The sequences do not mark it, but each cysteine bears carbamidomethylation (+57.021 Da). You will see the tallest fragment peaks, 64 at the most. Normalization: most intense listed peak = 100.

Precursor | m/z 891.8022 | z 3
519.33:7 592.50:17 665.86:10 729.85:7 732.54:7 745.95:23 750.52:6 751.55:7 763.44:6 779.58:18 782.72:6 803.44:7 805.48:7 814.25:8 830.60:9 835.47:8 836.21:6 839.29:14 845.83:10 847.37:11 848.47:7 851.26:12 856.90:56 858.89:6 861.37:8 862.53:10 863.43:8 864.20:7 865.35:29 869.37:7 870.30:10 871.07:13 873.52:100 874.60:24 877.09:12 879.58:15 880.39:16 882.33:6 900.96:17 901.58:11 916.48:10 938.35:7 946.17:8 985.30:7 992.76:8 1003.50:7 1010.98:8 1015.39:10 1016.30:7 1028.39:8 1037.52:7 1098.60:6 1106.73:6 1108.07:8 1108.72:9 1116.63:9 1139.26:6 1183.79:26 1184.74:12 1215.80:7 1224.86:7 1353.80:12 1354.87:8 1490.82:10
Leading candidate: ALN(+0.98)GMDSLLSIVQM(+15.99)PGGVPVATTSIGK - 0.80; none of these - 0.20
Observed mass: 2672.385 Da
Identified fragments:
- y13²⁺, 592.50
- y14²⁺, 665.86
- y15²⁺, 729.85
- b14²⁺, 745.95
- y16²⁺, 779.58
- b8, 803.44
- y17²⁺, 836.21
- y9, 873.52
- y9 M+1, 874.60
- y18²⁺, 879.58
- b18²⁺, 900.96
- b9, 916.48
- y20²⁺, 992.76
- b10, 1003.50
- b11-H2O, 1098.60
- b11, 1116.63
- y13, 1183.79
- y13 M+1, 1184.74
- b12, 1215.80
- b14, 1490.82

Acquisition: The analysed material came from Bacillus subtilis subsp. subtilis str. 168. Sample conditions: strain: 168 trp+; material: cells (intracellular proteins); extract: Lys-C digest; method: LTQ Orbitrap Elite, CID. Fragmentation: CID. The fragment scans are low resolution (about ±0.5 m/z).